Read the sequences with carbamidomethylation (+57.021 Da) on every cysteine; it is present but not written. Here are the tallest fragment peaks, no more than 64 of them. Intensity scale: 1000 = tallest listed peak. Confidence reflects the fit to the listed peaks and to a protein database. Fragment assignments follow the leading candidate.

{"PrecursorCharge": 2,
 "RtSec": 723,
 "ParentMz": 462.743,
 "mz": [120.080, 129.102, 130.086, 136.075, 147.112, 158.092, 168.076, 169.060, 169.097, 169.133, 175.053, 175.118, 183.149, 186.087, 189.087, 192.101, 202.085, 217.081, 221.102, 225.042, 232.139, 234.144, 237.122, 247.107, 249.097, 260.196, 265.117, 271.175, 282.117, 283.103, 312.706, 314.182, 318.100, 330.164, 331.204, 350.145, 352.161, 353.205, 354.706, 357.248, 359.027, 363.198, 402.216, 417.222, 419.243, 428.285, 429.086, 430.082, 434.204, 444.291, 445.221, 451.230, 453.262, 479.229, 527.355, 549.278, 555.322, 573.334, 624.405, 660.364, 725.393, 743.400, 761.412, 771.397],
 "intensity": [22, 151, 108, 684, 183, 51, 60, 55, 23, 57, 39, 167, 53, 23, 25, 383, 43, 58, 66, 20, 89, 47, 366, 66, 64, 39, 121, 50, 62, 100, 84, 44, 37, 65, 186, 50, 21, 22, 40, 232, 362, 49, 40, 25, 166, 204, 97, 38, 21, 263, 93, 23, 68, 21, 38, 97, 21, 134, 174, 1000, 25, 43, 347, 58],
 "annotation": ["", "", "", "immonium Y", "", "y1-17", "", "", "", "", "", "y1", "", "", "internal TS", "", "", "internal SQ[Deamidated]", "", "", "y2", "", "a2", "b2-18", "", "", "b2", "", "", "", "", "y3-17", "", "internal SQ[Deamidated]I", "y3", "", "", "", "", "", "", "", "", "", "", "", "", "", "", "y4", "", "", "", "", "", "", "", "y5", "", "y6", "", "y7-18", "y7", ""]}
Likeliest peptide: YTSQ[Deamidated]IVGR (confidence 99%)
Modified residues: deamidation on Q4; Share of listed intensity explained: 50%; Protein match: COP9 signalosome complex subunit 3 (COPS3, Q9UNS2); Position in protein: 244-251; Order not shown by the fragments: none

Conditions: Organism: Homo sapiens. Conditions of this sample: run type: fraction series; strain: HEK293; material: cells; dose: 1 mg peptide; fraction: 06. enzyme=trypsin. Peptide fragmentation: HCD.